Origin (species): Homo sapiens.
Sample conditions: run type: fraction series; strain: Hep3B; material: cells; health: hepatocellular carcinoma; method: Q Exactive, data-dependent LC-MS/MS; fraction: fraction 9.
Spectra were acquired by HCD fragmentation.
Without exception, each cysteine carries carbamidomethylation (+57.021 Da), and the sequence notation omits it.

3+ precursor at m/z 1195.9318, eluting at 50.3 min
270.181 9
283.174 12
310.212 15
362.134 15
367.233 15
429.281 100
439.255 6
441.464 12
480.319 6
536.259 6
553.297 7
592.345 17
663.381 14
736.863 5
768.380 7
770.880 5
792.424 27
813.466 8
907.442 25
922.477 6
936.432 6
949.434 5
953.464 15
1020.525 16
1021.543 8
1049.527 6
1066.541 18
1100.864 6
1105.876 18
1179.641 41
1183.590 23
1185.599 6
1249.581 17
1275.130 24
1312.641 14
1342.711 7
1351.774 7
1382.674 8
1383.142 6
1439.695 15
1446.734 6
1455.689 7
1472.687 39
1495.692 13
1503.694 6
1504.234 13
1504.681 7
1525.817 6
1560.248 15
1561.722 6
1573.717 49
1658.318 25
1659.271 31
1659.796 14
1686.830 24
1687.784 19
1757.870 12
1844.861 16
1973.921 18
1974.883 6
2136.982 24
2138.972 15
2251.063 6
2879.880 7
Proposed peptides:
  GLVPVLENSQGQLIYESAITCEYLDEAYPGKK with an M+1 precursor [0.90]
Molecular formula: C160H250N38O53S | Explained intensity: 56% | Bonds covered: 19 of 31 | Source protein: Glutathione S-transferase omega-1 (GSTO1, P78417) | Species: Homo sapiens
Fragment ions:
y4: 429.281
y5: 592.345
y6: 663.381
y7: 792.424
y8: 907.442
y9: 1020.525
y10: 1183.590
y11: 1312.641
y12: 1472.687
y13: 1573.717
y14: 1686.830
y15: 1757.870
y16: 1844.861
y17: 1973.921
y18: 2136.982
y26^2: 1503.694
y27^2: 1560.248
y29^2: 1658.318
y29^3: 1105.876
b3: 270.181
b4: 367.233
internal PGK: 283.174
internal LVP: 310.212
internal PVLE: 439.255
internal PVLEN: 553.297